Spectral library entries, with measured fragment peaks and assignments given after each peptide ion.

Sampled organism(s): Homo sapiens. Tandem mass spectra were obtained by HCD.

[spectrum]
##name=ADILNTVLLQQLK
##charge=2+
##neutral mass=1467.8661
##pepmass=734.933
> 120.0806 129;
> 129.1015 269 y1-18;
> 130.0856 243 y1-17;
> 136.0751 199;
> 141.0652 126;
> 141.1015 57;
> 147.1118 231 y1;
> 159.0909 127;
> 175.1178 117;
> 183.1120 136 internal-TV-18;
> 187.0702 161 b2;
> 199.1795 220 internal-IL-28;
> 201.1217 216 internal-TV;
> 216.0970 237 internal-NT;
> 224.1387 75;
> 227.1739 73 internal-IL;
> 228.1331 135 internal-LN;
> 229.1172 71 internal-DI;
> 239.1125 70;
> 242.1484 180 internal-LQ;
> 254.1489 135;
> 257.1226 127 internal-QQ;
> 260.1954 145 y2;
> 270.1805 54;
> 272.1582 235 a3;
> 286.1388 70;
> 296.1951 74;
> 300.1534 999 b3;
> 311.1691 72 internal-LNT-18;
> 325.1860 55;
> 329.1797 66 internal-LNT;
> 341.2188 57 internal-ILN;
> 342.2026 60 internal-DIL;
> 353.1786 117;
> 355.2318 141 internal-LLQ;
> 369.1747 71;
> 370.2019 210;
> 370.2434 199 y3-18;
> 371.2273 265 y3-17;
> 385.2427 65 a4;
> 388.2526 233 y3;
> 410.2371 70;
> 411.2246 58;
> 413.2368 127 b4;
> 428.2496 67 internal-LNTV;
> 440.2774 63;
> 483.2881 143 internal-LLQQ;
> 498.3014 199 y4-18;
> 499.2853 420 y4-17;
> 516.3137 315 y4;
> 520.3094 57 y9-17^2;
> 523.3259 55;
> 593.2884 54;
> 629.3948 683 y5;
> 709.3891 67 b7-18;
> 742.4774 866 y6;
> 841.5490 394 y7;
> 942.5932 348 y8;
> 1038.6232 180 y9-18;
> 1039.6176 284 y9-17;
> 1056.6372 475 y9;
> 1058.6516 65;
> 1152.6835 119 y10-17;
> 1169.7172 115 y10
Assignment confidence: very strong, 99%

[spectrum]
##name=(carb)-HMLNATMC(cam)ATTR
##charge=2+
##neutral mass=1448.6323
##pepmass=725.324
> 101.0716 74;
> 104.0534 46 imm(M);
> 110.0643 44;
> 110.0717 999 imm(H);
> 120.0809 42;
> 129.1024 609;
> 130.0861 179;
> 133.0432 45 imm(C(cam));
> 136.0757 209;
> 147.1128 231;
> 153.0768 464 a1;
> 156.0767 63;
> 157.1335 188;
> 158.0924 49 y1-17;
> 171.1490 63;
> 175.1190 363 y1;
> 181.0718 807 b1;
> 185.1282 179;
> 193.1083 335;
> 199.1438 60;
> 200.1388 119 internal-LN-28;
> 214.1192 61;
> 219.0874 123;
> 226.1178 110;
> 227.0659 150;
> 228.1346 125 internal-LN;
> 245.0754 42;
> 267.0906 190;
> 269.1078 291;
> 288.1192 68;
> 288.2026 44;
> 295.0861 186;
> 298.1029 46;
> 299.0618 41;
> 312.1113 367 b2;
> 316.1133 434;
> 364.1792 166;
> 380.1720 229;
> 387.1516 175;
> 408.1687 73;
> 416.2586 61;
> 522.2166 71 b4-17;
> 523.2039 46;
> 591.2557 51 y5-17;
> 608.2792 58 y5;
> 627.2892 45;
> 650.7792 57;
> 659.3513 41;
> 672.3002 42;
> 695.3159 47;
> 703.8145 42;
> 739.3204 134 y6;
> 840.3615 191 y7;
> 900.4900 43;
> 907.4342 46;
> 911.4020 242 y8;
> 963.4542 51;
> 1008.4178 46 y9-17;
> 1025.4487 497 y9;
> 1062.5284 41;
> 1138.5370 499 y10;
> 1139.5266 293;
> 1269.5745 319 y11;
> 1270.5570 185
Assignment confidence: very strong, 99%

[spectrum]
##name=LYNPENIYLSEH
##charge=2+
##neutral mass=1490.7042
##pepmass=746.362
> 110.0716 126 imm(H);
> 114.5379 16;
> 119.0498 28;
> 120.0809 30;
> 131.2822 18;
> 136.0761 676 imm(Y);
> 140.0711 15;
> 143.0803 20;
> 156.0771 248 y1;
> 156.0865 18;
> 158.7153 21;
> 175.1193 208;
> 175.1305 15;
> 187.1450 62;
> 212.1035 30 internal-NP;
> 213.0862 28;
> 215.1397 34;
> 216.0993 22;
> 219.0998 29;
> 227.1037 36 internal-PE;
> 249.1602 999 a2;
> 259.0252 25;
> 267.1101 44 y2-18;
> 272.1359 115;
> 277.1555 594 b2;
> 278.1146 219 internal-YN;
> 289.1622 282;
> 290.1614 42;
> 297.0968 26;
> 323.1382 29 internal-NPE-18;
> 325.0694 28;
> 341.1458 43 internal-NPE;
> 372.1530 207 y3;
> 391.1999 278 b3;
> 402.2484 59;
> 451.4494 27;
> 471.2166 41 b4-17;
> 485.1212 38;
> 485.2384 186 y4;
> 486.2346 37;
> 504.1374 32;
> 551.2566 30 y9^2;
> 587.2475 30;
> 600.2707 48 b5-17;
> 608.2853 51 y10^2;
> 648.3035 371 y5;
> 761.3787 53 y6;
> 763.3717 31;
> 818.1806 32;
> 844.4169 39 b7;
> 863.3318 30;
> 875.4286 153 y7;
> 1084.5249 47;
> 1101.5236 836 y9;
> 1108.8365 35;
> 1149.3169 57;
> 1215.5599 196 y10;
> 1389.6138 48
Assignment confidence: very strong, 99%